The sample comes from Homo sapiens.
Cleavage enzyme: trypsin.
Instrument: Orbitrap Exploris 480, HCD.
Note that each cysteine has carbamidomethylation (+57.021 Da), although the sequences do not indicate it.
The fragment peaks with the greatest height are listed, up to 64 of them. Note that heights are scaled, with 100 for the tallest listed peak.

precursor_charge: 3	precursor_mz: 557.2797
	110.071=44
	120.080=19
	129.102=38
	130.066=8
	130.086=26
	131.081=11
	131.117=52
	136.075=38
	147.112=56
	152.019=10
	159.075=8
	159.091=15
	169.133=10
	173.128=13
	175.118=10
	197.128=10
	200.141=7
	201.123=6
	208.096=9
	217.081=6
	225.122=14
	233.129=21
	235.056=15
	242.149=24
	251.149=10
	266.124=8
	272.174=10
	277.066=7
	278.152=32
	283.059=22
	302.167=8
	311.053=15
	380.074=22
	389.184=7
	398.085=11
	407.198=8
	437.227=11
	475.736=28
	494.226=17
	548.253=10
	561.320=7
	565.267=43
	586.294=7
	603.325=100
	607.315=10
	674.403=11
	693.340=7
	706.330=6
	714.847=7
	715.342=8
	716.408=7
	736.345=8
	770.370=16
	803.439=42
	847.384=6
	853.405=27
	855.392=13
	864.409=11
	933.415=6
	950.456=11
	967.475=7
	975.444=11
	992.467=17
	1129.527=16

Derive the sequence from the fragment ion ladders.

The precursor at m/z 557.2797 with charge 3+ has a neutral mass of 1668.817 Da.

y ladder (C-terminus first), start = water + proton (19.018):
y1 147.112: +128.094 = K
y2 278.152: +131.040 = M
y3 407.198: +129.046 = E
y4 494.226: +87.028 = S
y5 607.315: +113.089 = L/I
y6 736.345: +129.030 = E
y7 864.409: +128.064 = Q
y8 992.467: +128.058 = Q
y9 1129.527: +137.060 = H
Going from the last y ion to the whole peptide (MH+): 540.30 = a gap that this step does not resolve

What the steps support is [540.30]HQQELSEMK; they leave the rest open. Read L as L or I.

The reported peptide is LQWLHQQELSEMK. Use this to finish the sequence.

- LQWL: calculated 540.306, observed 540.30
Total: 1668.829 Da calculated, 1668.817 Da from the precursor.

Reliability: very high
Assigned peaks: 147.112 y1, 110.071 immonium H, 565.267 y9(2+), 129.102 y1-18, 278.152 y2, 130.086 y1-17, 242.149 b2, 992.467 y8, 494.226 y4, 770.370 y12-17(2+), 1129.527 y9, 159.091 immonium W, 225.122 b2-17, 864.409 y7, 975.444 y8-17, 437.227 int WLH, 607.315 y5, 736.345 y6, 407.198 y3, 714.847 y11(2+), 389.184 y3-18, 847.384 y7-17, 706.330 y11-17(2+)